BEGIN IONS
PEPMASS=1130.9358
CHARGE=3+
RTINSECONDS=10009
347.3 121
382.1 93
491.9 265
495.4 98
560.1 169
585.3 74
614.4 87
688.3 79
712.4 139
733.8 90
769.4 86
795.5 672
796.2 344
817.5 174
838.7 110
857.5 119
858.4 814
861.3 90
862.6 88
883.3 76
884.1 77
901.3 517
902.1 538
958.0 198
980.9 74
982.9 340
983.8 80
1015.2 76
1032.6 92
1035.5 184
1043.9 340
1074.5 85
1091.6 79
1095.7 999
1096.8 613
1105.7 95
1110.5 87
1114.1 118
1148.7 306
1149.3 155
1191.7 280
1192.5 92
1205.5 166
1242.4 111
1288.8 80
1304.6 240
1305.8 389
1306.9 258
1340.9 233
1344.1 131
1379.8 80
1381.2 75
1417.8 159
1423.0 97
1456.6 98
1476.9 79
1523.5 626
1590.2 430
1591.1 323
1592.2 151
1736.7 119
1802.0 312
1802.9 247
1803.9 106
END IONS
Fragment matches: 1095.7 b9; 795.5 b14(2+); 1096.8 b9+i; 901.3 y16(2+); 1590.2 b14; 1305.8 b11; 1043.9 y19(2+); 982.9 b8; 1591.1 b14+i; 1802.0 y16; 1148.7 y21(2+); 1191.7 y10; 491.9 b8(2+); 1306.9 b11+i; 1802.9 y16+i; 1304.6 y11; 958.0 y17(2+); 817.5 y7; 1205.5 y22(2+); 1417.8 y12; 712.4 b5; 347.3 y3; 1192.5 y10+i; 769.4 b6; 983.8 b8+i; 1288.8 b11-17; 1476.9 b13; 688.3 y6; 1015.2 y18(2+); 585.3 a4
Proposed peptides:
* [+229.1629]-AQLAVGNVLPIGNLPEGTIIC[+57.0215]N[+0.9840]VEQNVGDR (0.95)
PTMs: a TMT 6/10/11-plex tag on the N-terminus, carbamidomethylation on C21 and deamidation on N22; Intensity explained: 59%; Protein's organism: Paratrimastix pyriformis; Residues whose order the peaks leave open: A1-V5, N7-V8, P10-I11, P15-T18, C21-V23, Q25-V27, G28-R30

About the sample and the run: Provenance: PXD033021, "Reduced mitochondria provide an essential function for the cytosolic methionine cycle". The sample material stems from Paratrimastix pyriformis. Recorded for this sample: material: cells; tmt channels: differential centrifugation subcellular fractions (LOPIT). The digest was prepared with trypsin. These are CID spectra acquired on Orbitrap Fusion. The fragment scans are low resolution (about ±0.5 m/z).